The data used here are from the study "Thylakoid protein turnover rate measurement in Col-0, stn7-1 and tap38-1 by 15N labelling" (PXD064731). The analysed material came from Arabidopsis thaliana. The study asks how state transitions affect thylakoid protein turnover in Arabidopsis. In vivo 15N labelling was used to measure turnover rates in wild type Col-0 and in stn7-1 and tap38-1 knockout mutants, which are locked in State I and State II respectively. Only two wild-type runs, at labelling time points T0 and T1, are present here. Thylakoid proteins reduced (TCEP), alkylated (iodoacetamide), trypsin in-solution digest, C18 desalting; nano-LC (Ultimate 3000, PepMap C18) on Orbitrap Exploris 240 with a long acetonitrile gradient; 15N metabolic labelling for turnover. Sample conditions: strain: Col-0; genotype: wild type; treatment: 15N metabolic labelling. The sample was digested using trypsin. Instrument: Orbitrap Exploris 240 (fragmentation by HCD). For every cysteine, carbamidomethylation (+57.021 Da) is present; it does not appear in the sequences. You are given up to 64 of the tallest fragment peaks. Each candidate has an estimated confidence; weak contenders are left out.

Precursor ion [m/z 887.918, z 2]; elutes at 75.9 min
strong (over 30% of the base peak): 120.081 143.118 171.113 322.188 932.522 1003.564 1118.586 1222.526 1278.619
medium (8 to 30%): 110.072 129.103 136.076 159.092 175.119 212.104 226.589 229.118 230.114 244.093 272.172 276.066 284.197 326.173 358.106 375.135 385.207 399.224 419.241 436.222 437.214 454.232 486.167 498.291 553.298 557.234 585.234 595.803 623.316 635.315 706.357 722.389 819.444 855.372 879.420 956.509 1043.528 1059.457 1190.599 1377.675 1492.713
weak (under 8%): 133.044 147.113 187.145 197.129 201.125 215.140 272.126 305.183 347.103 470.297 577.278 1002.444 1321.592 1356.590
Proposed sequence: (-17.03)-QMDQVFSHLATDFPR, near certain
Chemical formula: C79H115N21O24S | Calculated monoisotopic mass: 1773.8145 Da | Explained intensity: 25% | Bonds covered: 10 of 14 | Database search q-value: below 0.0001
Explained peaks:
mz,ion
175.119,y1
272.172,y2
419.241,y3
635.315,y5
706.357,y6
819.444,y7
1043.528,y9
1190.599,y10
595.803,y10^2+
358.106,b3
486.167,b4
585.234,b5
1356.590,b12
375.135,internal-MDQ
110.072,Imm-H
120.081,Imm-F
Likely co-fragmented peptide: GILDVCDAPLVSVDFR (2+), giving b2 171.113, b3 284.197, y2 322.188, b4 399.224, y3 437.214, b5 498.291, y5 623.316, y6 722.389, y8 932.522, y9 1003.564, y10 1118.586, y11 1278.619, y13 1492.713